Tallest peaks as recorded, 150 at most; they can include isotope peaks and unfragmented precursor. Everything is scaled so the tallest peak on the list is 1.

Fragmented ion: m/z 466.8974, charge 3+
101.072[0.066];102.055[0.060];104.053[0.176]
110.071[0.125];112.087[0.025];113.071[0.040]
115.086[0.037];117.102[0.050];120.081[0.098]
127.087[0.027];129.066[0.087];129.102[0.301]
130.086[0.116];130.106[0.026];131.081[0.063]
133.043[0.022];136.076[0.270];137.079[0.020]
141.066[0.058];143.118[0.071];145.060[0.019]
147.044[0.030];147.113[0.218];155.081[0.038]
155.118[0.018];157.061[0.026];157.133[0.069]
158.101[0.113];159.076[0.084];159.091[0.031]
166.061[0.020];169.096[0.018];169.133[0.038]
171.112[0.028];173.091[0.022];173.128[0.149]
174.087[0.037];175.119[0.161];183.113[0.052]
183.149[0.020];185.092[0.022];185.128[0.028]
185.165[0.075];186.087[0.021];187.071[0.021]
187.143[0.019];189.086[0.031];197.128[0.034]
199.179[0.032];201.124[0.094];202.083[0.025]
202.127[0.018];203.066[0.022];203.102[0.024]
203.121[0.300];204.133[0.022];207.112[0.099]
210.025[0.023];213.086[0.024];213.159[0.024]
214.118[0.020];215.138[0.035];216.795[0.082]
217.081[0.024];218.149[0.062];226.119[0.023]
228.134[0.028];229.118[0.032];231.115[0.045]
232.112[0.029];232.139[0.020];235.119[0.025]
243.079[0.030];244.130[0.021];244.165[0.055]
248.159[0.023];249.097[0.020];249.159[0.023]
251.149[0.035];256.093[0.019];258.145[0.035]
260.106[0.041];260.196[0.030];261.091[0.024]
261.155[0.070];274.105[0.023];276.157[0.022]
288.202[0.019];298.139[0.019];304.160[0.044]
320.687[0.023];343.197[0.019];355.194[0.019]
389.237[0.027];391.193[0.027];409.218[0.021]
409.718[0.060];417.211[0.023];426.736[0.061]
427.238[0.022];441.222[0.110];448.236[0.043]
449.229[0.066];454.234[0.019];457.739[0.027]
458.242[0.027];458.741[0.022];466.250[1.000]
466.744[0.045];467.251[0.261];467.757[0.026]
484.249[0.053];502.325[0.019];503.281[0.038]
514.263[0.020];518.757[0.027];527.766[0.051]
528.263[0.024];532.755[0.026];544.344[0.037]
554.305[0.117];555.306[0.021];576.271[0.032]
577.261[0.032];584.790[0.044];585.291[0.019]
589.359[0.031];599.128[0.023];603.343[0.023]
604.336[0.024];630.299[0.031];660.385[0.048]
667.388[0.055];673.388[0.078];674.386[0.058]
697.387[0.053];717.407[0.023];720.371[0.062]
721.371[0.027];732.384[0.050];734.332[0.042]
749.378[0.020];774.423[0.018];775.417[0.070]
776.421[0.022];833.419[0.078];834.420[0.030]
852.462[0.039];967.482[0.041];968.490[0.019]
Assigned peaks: 203.121 = a_2 | 104.053 = Imm-M | 175.119 = y_1 | 110.071 = Imm-H | 554.305 = y_4 | 441.222 = y_3 | 101.072 = Imm-Q | 426.736 = y_7²⁺ | 102.055 = Imm-E | 667.388 = y_5 | 484.249 = y_8²⁺ | 527.766 = y_9²⁺ | 231.115 = b_2 | 584.790 = y_10²⁺ | 304.160 = y_2 | 967.482 = y_8 | 852.462 = y_7 | 576.271 = y_10-NH3²⁺ | 518.757 = y_9-H2O²⁺ | 112.087 = Imm-R-NH3 | 427.238 = y_7²⁺ 13C | 555.306 = y_4 13C | 968.490 = y_8 13C | 585.291 = y_10²⁺ 13C
Peptide candidates:
1. MVNSN(+0.98)GQILHER	0.99
Chemical formula: C57H95N19O20S | Calculated monoisotopic mass: 1397.6721 Da | Precursor error: -1.3 ppm | Intensity explained: 21% | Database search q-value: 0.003 | Observed mass: 1397.670 Da

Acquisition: Digested with trypsin. Fragmentation was carried out by HCD, with Q Exactive HF-X as the instrument.